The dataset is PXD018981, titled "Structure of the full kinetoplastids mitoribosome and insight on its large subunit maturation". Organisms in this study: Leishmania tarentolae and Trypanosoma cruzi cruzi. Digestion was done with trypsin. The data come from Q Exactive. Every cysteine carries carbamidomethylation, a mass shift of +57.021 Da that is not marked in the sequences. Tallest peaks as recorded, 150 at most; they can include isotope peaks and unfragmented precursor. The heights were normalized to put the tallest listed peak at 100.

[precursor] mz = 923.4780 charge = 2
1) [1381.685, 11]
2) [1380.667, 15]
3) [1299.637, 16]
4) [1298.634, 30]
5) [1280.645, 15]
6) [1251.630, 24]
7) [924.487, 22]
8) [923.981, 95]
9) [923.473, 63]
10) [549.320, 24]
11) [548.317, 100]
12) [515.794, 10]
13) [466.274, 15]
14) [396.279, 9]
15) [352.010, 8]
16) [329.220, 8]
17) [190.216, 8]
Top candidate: TKVHEGTGTSGKDPYLR (confidence 0.90)
PTMs: none; Calculated monoisotopic mass: 1844.9381 Da; Intensity explained: 87%; Residues whose order the peaks leave open: T1-V3, G6-D13, P14-R17
Peak identities: y4 = 548.317, y12 = 1251.630, y13 = 1380.667, b3 = 329.220, b4 = 466.274, b13 = 1298.634, precursor++ = 923.473, y4 isotope = 549.320, precursor++ isotope = 923.981, precursor++ 2nd isotope = 924.487, b13 isotope = 1299.637